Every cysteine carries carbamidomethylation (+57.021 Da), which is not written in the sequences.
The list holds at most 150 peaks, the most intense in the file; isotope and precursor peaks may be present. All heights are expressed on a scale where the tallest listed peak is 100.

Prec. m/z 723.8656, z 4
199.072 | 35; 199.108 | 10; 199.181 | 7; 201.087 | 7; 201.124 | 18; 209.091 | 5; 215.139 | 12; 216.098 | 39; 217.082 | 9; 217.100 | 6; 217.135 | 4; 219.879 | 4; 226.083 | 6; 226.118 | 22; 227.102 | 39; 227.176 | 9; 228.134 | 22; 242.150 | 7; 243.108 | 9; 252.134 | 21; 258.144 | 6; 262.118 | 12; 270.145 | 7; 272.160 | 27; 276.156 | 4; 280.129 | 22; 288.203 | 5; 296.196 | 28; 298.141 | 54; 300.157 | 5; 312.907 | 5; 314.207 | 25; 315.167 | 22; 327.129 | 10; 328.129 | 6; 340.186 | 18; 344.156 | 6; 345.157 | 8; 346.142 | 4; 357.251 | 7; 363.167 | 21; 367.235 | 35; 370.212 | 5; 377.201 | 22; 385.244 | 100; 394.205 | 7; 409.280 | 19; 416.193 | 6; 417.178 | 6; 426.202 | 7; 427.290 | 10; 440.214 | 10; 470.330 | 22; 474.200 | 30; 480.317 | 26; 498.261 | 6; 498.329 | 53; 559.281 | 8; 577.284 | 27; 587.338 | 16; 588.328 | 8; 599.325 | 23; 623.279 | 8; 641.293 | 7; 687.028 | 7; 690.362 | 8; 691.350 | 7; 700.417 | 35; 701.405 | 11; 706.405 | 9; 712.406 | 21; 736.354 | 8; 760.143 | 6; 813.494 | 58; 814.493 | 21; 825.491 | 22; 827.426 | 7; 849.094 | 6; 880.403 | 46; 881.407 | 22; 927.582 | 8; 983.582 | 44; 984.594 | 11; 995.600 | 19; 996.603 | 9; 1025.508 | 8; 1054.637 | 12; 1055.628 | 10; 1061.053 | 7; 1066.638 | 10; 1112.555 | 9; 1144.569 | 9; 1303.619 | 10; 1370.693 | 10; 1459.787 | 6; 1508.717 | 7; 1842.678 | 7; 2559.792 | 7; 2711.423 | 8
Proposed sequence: ESVQNTLAEVVSQHNLTQSHIAETEK
Reliability: 60%
Other possibilities: ESVQNTIAEVVSQHNLTQSHIAETEK [30%]
Peak annotations under the best match: 298.141 -> b3-H2O; 199.072 -> b2-H2O; 577.284 -> y5; 377.201 -> y3; 1370.693 -> y12; 217.082 -> b2; 690.362 -> y6; 1025.508 -> y18^2; 426.202 -> b4-H2O; 827.426 -> y7; 641.293 -> b6-H2O; 258.144 -> y2-H2O; 276.156 -> y2

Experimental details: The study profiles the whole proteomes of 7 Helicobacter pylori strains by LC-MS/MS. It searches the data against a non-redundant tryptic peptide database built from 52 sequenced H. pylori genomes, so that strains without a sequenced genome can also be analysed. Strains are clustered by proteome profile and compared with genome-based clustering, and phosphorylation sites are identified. Experimental condition: organism: Helicobacter pylori. Digest: trypsin.